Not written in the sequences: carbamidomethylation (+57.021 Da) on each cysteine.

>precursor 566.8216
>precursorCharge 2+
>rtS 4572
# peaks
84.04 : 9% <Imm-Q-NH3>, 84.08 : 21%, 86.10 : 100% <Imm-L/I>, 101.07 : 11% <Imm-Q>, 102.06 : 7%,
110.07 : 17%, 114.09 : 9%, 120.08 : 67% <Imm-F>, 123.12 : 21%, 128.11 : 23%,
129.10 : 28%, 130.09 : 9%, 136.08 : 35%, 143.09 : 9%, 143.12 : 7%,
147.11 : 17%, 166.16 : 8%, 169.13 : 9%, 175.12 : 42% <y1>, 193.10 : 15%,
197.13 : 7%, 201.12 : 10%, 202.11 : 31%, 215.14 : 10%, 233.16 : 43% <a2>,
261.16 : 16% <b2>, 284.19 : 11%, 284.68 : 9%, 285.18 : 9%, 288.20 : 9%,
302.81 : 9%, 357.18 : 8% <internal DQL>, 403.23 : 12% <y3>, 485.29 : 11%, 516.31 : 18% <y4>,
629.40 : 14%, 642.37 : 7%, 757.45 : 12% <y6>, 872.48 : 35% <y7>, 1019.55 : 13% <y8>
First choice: IFDQLLLDR
Reliability: 99%
Other contenders: nothing close
Precursor error: -0.1 ppm | Intensity explained: 51% | Bonds covered: 6 of 8 | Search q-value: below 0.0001 | Measured neutral mass: 1131.629 Da | Residues the ladder does not order: Q4-L5, L7-D8

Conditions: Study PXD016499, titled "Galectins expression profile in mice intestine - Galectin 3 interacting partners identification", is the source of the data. Species: Mus musculus. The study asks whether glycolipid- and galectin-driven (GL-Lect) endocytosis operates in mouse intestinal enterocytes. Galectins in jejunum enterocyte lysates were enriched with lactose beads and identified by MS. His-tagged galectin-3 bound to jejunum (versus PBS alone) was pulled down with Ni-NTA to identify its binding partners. Jejunum enterocyte lysates (Triton X-100/NP40); lactose-agarose pull-down with on-bead trypsin/LysC digestion, or Gal3-His Ni-NTA pull-down, SDS-PAGE band, in-gel digestion, StageTip desalting; nanoLC-MS/MS on Q Exactive HF-X or Orbitrap Fusion. The sample: strain: C57BL/6; material: jejunum enterocytes. Digested with trypsin. For these spectra the fragmentation method was HCD.